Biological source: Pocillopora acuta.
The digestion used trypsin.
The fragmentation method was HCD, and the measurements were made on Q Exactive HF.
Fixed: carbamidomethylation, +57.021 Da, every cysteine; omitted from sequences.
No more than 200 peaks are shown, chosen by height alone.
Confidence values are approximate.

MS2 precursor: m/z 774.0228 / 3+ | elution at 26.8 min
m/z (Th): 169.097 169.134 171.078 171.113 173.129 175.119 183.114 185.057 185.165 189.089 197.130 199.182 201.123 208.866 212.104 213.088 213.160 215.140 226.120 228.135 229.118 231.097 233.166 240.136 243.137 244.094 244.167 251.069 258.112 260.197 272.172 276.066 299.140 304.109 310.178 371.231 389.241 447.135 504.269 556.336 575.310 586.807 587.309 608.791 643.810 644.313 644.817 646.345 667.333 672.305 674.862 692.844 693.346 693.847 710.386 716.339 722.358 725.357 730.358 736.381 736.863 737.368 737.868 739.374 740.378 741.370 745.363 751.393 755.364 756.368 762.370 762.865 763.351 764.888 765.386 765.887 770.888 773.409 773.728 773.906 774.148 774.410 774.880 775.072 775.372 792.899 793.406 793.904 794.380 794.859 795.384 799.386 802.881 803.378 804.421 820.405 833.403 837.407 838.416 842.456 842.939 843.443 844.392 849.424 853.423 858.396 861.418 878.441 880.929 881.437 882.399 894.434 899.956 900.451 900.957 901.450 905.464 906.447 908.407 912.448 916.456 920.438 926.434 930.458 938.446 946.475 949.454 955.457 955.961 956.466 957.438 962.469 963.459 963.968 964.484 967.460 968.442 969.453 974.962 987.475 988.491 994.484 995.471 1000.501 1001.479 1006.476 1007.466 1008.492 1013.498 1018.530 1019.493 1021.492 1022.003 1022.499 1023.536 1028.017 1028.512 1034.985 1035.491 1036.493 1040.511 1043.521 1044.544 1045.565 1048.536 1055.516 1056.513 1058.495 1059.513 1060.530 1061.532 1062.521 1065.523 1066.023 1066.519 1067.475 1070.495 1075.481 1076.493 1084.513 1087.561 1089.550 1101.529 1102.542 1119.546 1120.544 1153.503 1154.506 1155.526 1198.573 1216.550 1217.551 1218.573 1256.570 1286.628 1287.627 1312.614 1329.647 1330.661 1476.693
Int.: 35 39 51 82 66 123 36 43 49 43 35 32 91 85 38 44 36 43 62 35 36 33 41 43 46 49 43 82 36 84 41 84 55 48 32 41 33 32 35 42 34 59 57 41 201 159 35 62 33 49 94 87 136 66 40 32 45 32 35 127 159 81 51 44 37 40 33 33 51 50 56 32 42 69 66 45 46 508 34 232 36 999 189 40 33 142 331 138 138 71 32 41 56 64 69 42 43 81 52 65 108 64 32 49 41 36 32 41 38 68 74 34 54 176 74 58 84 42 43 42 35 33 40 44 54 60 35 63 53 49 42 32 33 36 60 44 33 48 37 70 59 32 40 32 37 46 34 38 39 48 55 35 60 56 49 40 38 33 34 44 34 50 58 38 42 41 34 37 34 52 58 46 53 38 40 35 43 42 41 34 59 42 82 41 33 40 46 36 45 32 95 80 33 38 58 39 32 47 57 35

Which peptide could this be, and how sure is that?
AVCDNGVQM(ox)IDNGHFAADEIK, probability 90%

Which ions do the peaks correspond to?
171.113 is b2 | 260.197 is y2 | 371.231 is y3-H2O | 389.241 is y3 | 504.269 is y4 | 575.310 is y5 | 608.791 is y11++ | 646.345 is y6 | 793.406 is y7 | 802.881 is y14++ | 803.378 is y14++ isotope | 880.929 is y16++ | 881.437 is y16++ isotope | 912.448 is y8-H2O | 930.458 is y8 | 963.459 is y18-CH4SO++ | 963.968 is y18-CH4SO++ isotope | 987.475 is y9 | 995.471 is y18++ | 1075.481 is y19++ | 1084.513 is y10-NH3 | 1101.529 is y10 | 1198.573 is y11-H2O | 1216.550 is y11 | 1217.551 is y11 isotope | 1312.614 is y12-NH3 | 1329.647 is y12 | 1330.661 is y12 isotope | 1476.693 is y13

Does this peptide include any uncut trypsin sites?
Zero.

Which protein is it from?
Spectrin alpha chain (PMEA_00020439, A0AAU9XBG0, Pocillopora meandrina), residues 845 to 865.